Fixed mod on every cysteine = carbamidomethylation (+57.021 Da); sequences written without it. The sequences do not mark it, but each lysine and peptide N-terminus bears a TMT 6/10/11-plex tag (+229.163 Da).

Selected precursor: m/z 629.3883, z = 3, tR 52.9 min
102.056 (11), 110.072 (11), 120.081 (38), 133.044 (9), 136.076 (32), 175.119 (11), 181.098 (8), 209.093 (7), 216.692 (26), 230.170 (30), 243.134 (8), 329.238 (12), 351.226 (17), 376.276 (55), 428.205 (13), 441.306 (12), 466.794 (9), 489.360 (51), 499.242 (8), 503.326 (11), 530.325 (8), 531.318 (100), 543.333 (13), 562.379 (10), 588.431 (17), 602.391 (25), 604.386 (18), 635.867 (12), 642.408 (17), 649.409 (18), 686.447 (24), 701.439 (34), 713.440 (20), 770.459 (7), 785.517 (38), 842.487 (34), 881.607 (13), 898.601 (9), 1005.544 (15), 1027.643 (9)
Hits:
#1 ALEVAEYLT(-h2o)PVLK (fairly high, 85%)
PTMs: dehydration on T9
Calculated mass: 1885.1330 Da
Error: +5.3 ppm
Bond coverage: 8 of 12
From protein: Ubiquitin-like-conjugating enzyme ATG3 (Atg3, Q6AZ50)
Species: Rattus norvegicus
Measured neutral mass: 1885.143 Da
Order not shown by the fragments: A1-E3, L8-P10
Ions assigned:
immonium E	102.056
immonium Y	136.076
intact tag	230.170
y1	376.276
y6(2+)	441.306
y2	489.360
b3	543.333
y3	588.431
b4	642.408
b5	713.440
b6	842.487
y6	881.607
b7	1005.544
y7-NH3	1027.643

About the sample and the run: Species of origin: Rattus norvegicus. The sample: material: adenohypophysis; multiplexed conditions: negative control and GnRH (gonadorelin) treated. Protein cleavage by trypsin. MS/MS on Q Exactive HF, fragmentation by HCD.